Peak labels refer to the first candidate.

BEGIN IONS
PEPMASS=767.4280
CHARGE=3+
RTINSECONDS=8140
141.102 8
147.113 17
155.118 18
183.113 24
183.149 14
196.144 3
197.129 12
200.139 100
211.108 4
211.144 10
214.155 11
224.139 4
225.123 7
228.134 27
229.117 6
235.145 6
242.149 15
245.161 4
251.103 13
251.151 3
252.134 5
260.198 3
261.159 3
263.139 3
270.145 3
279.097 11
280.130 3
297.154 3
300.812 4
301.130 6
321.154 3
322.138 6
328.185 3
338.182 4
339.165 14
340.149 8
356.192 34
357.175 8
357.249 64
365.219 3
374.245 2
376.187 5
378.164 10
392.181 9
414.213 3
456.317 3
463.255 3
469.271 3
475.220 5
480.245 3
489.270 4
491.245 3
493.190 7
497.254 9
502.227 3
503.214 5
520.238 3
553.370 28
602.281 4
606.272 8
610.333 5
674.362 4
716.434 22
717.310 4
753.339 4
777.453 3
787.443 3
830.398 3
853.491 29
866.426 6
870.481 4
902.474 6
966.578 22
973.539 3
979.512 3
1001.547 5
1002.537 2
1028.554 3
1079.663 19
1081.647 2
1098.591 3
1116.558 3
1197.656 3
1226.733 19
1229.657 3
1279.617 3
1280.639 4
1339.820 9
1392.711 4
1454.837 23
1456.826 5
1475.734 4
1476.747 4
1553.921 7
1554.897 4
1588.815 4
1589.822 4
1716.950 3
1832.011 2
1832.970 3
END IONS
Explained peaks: 147.113 is y1, 183.149 is int(PI-CO), 197.129 is int(PV), 200.139 is a2, 211.108 is b2-NH3, 211.144 is int(PI), 214.155 is int(LQ-CO), 228.134 is b2, 229.117 is int(LD), 235.145 is int(YV-CO), 242.149 is int(LQ), 251.103 is int(DY-CO), 251.151 is int(IH), 260.198 is y2, 261.159 is int(LF), 263.139 is int(YV), 279.097 is int(DY), 301.130 is int(HY), 328.185 is int(VDL), 338.182 is b3-H2O, 339.165 is b3-NH3, 356.192 is b3, 357.175 is int(QLD), 357.249 is y3, 374.245 is int(LFL), 376.187 is int(DLF), 378.164 is int(DYV), 392.181 is int(LDY), 414.213 is int(IHY), 456.317 is y4, 469.271 is b4, 489.270 is int(DLFL), 493.190 is int(DYVD), 497.254 is int(HYPV), 520.238 is int(QLDY), 553.370 is y5, 716.434 is y6, 777.453 is y13++, 853.491 is y7, 966.578 is y8, 1028.554 is y17-NH3++, 1079.663 is y9, 1226.733 is y10, 1339.820 is y11, 1454.837 is y12, 1553.921 is y13, 1716.950 is y14, 1832.011 is y15
Candidate peptides: {"NLQLDYVDLFLIHYPVPIK": "99%"}
Mods: none | Molecular formula: C112H170N24O28 | Precursor error: +0.2 ppm | Share of listed intensity explained: 73% | Bond coverage: 17 of 18 | Observed mass: 2299.262 Da | Residues the ladder does not order: N1-L2

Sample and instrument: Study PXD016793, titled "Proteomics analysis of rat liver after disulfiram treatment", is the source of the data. Species of origin: Rattus norvegicus. Conditions of this sample: strain: Sprague-Dawley; material: liver; treatment: disulfiram; dose: 100 mg/kg body weight; medium: standard diet; time: 12 weeks. enzyme=trypsin. Fragmentation: HCD; instrument: Q Exactive.